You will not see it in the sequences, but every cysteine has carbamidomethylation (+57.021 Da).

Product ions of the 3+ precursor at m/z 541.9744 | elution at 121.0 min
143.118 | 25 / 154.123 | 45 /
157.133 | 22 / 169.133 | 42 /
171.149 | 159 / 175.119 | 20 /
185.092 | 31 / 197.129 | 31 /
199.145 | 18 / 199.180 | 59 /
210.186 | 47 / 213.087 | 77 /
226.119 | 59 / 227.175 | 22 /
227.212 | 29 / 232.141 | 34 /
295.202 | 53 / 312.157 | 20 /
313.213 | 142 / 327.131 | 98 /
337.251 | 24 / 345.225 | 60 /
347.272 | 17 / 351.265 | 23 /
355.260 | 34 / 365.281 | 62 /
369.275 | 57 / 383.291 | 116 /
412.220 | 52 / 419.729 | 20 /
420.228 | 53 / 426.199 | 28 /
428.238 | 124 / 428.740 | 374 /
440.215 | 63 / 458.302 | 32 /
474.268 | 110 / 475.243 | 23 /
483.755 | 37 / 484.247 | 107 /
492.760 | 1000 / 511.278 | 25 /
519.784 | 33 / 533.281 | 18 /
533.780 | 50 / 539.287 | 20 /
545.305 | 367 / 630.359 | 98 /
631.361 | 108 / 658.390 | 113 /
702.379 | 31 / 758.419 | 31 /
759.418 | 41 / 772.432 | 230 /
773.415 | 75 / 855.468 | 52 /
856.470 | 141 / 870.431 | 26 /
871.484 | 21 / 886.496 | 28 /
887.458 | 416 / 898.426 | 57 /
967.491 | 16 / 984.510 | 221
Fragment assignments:
  702.38 y6
  773.42 y7
  886.50 y8
  199.15 b2
  171.15 a2
Sequences that fit:
1) VVVGSPAQIADQIQAK	probable
Matched intensity: 5%
Bonds covered: 4 of 15
Protein match: Possible oxidoreductase (Rv1855c, P95159)
Position in protein: 256-271
Residues whose order the peaks leave open: V3-Q8, D11-K16
Likely co-fragmented peptide: VPDNLAELGR (2+), giving y1 175.12, b2 197.13, y2 232.14, b3 312.16, y3 345.23, b4 426.20, y4 474.27, y5 545.31, y6 658.39, y7 772.43, y8 887.46, y9 984.51

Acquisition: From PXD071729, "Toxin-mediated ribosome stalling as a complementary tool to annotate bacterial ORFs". Biological source: Mycobacterium tuberculosis H37Rv. Enzyme used for proteolysis: trypsin. The peptides were measured on Orbitrap Eclipse.